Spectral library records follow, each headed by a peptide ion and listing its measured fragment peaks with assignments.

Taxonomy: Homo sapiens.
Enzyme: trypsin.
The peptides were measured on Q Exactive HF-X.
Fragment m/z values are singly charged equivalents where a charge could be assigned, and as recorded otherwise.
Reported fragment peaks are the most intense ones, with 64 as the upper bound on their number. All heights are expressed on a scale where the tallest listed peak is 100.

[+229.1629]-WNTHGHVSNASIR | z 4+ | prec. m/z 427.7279
{110.072, 100.00} H immonium;
{112.087, 3.52} R-NH3 immonium;
{115.087, 3.20};
{116.071, 4.16};
{120.081, 3.02};
{156.114, 3.31};
{158.093, 10.80} y1-NH3;
{167.093, 27.03} internal HG-CO;
{173.129, 12.81} internal SI-CO;
{173.150, 4.64};
{175.119, 41.65} y1;
{176.160, 3.34};
{178.062, 3.82};
{195.088, 17.14} internal HG;
{201.124, 4.78} internal SI;
{202.083, 3.65} internal SN;
{209.140, 3.85};
{220.645, 3.96};
{230.171, 56.93} cleaved tag;
{254.149, 3.09};
{255.109, 3.13};
{271.177, 7.99} y2-NH3;
{288.204, 14.98} y2;
{312.167, 6.29};
{314.135, 4.05};
{358.209, 4.15} y3-NH3;
{375.236, 31.23} y3;
{376.276, 6.15};
{388.256, 3.58} a1;
{413.215, 5.60} b5^2;
{416.251, 10.96} b1;
{446.273, 17.76} y4;
{456.258, 6.06};
{459.243, 3.85};
{467.747, 23.14};
{481.744, 9.63} b6^2;
{526.263, 3.55};
{530.295, 16.21} b2;
{543.290, 6.02} y5-NH3;
{559.435, 3.42};
{560.317, 13.42} y5;
{603.347, 5.67} a3;
{613.334, 3.11} b3-H2O;
{630.320, 3.20} y6-NH3;
{631.344, 15.84} b3;
{647.349, 11.85} y6;
{724.375, 4.02};
{740.406, 18.74} a4;
{768.401, 20.52} b4;
{781.396, 3.89};
{825.423, 24.11} b5;
{901.555, 3.63};
{918.461, 4.70};
{935.490, 47.88};
{963.485, 15.12};
{1033.556, 7.01};
{1130.573, 7.36} b8-H2O;
{1322.813, 3.25};
{1478.936, 4.16};
{1551.974, 15.44};
{1554.988, 6.26};
{1708.099, 10.63};
{1710.045, 16.14};
{1981.309, 3.39}
Match probability: 99%

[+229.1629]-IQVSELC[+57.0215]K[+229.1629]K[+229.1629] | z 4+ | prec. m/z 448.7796
{101.071, 5.87} Q immonium;
{102.055, 10.46} E immonium;
{110.072, 6.71};
{120.081, 2.81};
{133.043, 4.03} C(cam) immonium;
{136.076, 3.11};
{158.133, 3.11};
{171.077, 2.33};
{173.150, 3.51};
{175.119, 3.77};
{176.160, 2.61};
{183.113, 3.48};
{189.087, 5.08} internal SE-CO;
{197.129, 2.56};
{199.072, 6.35} internal SE-H2O;
{217.082, 6.71} internal SE;
{222.163, 7.59};
{230.171, 58.74} cleaved tag;
{236.161, 7.87};
{305.151, 3.12};
{313.244, 2.53};
{315.260, 17.98} a1;
{329.211, 3.38};
{343.255, 55.22} b1;
{360.282, 31.13};
{376.277, 28.34} y1;
{393.087, 3.25};
{443.319, 8.00} a2;
{466.281, 2.41};
{471.314, 100.00} b2;
{518.297, 2.53} internal C[+57.0215]K[+229.1629];
{518.351, 3.00};
{525.361, 6.70};
{542.388, 9.20} a3;
{563.331, 2.35};
{564.335, 3.41};
{570.383, 23.54} b3;
{576.409, 3.34};
{639.405, 10.99} b4-H2O;
{657.415, 8.72} b4;
{715.385, 3.29};
{733.535, 29.05} y2;
{736.440, 7.22};
{738.450, 4.38};
{739.446, 8.58};
{758.464, 2.97} a5;
{768.446, 2.71} b5-H2O;
{786.458, 10.53} b5;
{849.524, 7.79};
{851.533, 8.28};
{893.566, 75.54} y3;
{960.557, 2.80};
{978.567, 4.09};
{980.577, 2.35};
{981.578, 4.05};
{1006.650, 59.38} y4;
{1064.597, 5.18};
{1067.606, 10.60};
{1117.683, 14.81} y5-H2O;
{1135.694, 35.42} y5;
{1186.704, 3.01};
{1204.712, 5.79} y6-H2O;
{1222.726, 33.86} y6;
{1321.792, 2.40} y7
Match probability: 99%

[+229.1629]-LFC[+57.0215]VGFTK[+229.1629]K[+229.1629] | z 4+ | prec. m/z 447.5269
{110.071, 1.87};
{116.017, 20.75};
{120.081, 45.12} F immonium;
{133.043, 27.61} C(cam) immonium;
{173.150, 2.93};
{175.119, 2.07};
{176.160, 1.93};
{177.103, 6.82} internal GF-CO;
{186.153, 1.77};
{188.160, 1.66};
{205.098, 1.46} internal GF;
{214.048, 1.68};
{230.171, 45.19} cleaved tag;
{231.668, 1.73};
{232.112, 1.57};
{245.666, 1.14};
{248.181, 2.86};
{313.246, 1.60};
{315.260, 13.96} a1;
{330.271, 1.09};
{343.255, 55.71} b1;
{376.277, 17.80} y1;
{441.303, 1.13};
{462.329, 9.32} a2;
{507.351, 31.08};
{559.345, 31.64};
{576.408, 2.08};
{578.418, 1.22};
{579.416, 1.53};
{622.360, 17.42} a3;
{650.355, 35.01} b3;
{663.405, 1.43} internal GFTK[+229.1629];
{677.457, 4.63};
{679.466, 2.28};
{680.465, 3.02};
{681.414, 1.93};
{721.428, 1.42} a4;
{733.535, 13.01} y2;
{749.425, 1.41} b4;
{790.556, 1.43};
{806.446, 4.33} b5;
{809.510, 3.02};
{816.573, 1.17} y3-H2O;
{824.526, 3.12};
{826.536, 1.71};
{827.534, 2.45};
{834.583, 38.70} y3;
{844.568, 2.28};
{863.528, 1.54};
{866.539, 1.27};
{880.547, 2.45};
{881.547, 15.58};
{883.557, 7.50};
{884.556, 11.82};
{979.641, 44.80};
{980.617, 2.06};
{981.651, 38.62} y4;
{982.626, 1.20};
{983.624, 1.77};
{994.647, 1.45};
{1020.663, 4.66} y5-H2O;
{1038.674, 100.00} y5;
{1137.743, 13.87} y6;
{1786.802, 1.20}
Match probability: 99%